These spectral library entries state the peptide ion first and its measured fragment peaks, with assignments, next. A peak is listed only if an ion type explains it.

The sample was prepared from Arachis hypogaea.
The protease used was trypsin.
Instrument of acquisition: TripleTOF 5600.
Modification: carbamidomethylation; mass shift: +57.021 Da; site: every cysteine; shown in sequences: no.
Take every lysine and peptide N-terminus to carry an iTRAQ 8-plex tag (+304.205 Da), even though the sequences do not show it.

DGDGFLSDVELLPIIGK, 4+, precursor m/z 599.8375
508.341|1.00 [y2]
796.386|0.82 [b5]
621.418|0.71 [y3]
831.550|0.65 [y5]
1111.539|0.39 [b8]
592.291|0.35 [b3]
420.238|0.35 [b1]
909.456|0.27 [b6]
778.352|0.12 [b5-H2O]
1339.610|0.08 [b10]
Assignment confidence: almost certain, 99%